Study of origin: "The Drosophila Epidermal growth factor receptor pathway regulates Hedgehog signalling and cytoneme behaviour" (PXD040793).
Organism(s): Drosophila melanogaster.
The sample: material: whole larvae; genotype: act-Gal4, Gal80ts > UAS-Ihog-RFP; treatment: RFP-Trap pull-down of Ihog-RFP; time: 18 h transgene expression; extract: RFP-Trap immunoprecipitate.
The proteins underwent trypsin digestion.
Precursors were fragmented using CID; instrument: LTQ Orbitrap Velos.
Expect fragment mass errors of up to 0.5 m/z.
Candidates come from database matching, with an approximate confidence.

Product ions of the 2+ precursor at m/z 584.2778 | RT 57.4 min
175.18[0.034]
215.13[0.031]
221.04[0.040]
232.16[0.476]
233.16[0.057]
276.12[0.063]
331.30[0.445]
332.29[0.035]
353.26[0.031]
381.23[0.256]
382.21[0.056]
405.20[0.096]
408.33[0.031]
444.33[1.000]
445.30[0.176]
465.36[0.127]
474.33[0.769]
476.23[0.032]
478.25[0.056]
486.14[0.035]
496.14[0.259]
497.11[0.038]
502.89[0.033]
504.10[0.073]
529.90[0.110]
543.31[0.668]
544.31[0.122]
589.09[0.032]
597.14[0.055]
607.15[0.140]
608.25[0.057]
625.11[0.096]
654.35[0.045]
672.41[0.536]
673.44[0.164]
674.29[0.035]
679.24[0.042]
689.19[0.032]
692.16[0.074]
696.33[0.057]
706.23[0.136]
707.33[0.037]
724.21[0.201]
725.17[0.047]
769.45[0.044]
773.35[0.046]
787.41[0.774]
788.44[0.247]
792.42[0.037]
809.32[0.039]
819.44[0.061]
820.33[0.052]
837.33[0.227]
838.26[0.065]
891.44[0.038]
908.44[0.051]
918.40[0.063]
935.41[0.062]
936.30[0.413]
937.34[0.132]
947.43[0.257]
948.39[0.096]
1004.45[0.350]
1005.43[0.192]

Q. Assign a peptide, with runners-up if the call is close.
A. YGC(+57.02)DEVLVGR
Assignment confidence: 0.99

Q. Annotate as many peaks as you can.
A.
y1 175.18
y2 232.16
y3 331.30
y4 444.33
y5 543.31
y6 672.41
y7 787.41
y8 947.43
y8^2+ 474.33
y9 1004.45
y9^2+ 502.89
b2 221.04
b3 381.23
b4 496.14
b5 625.11
b6 724.21
b7 837.33
b8 936.30
y2-17 215.13
y6-18 654.35
y7-18 769.45
y8-18^2+ 465.36
b4-18 478.25
b5-18 607.15
b6-18 706.23
b7-18 819.44
b8-18 918.40
a3 353.26
a5 597.14
a7 809.32
a8 908.44
b3 isotope 382.21
y4 isotope 445.30
b4 isotope 497.11
y5 isotope 544.31
b5-18 isotope 608.25
y6 isotope 673.44
b6-18 isotope 707.33
b6 isotope 725.17
y7 isotope 788.44
b7 isotope 838.26
b8 isotope 937.34
y8 isotope 948.39
y9 isotope 1005.43

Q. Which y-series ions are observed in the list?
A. y1, y2, y3, y4, y5, y6, y7, y8 and y9.

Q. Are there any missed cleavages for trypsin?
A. There are none.

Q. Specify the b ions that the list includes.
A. b2, b3, b4, b5, b6, b7 and b8.

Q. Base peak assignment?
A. The ion at m/z 444.33 is y4, corresponding to the last 4 residues (LVGR), charge 1+.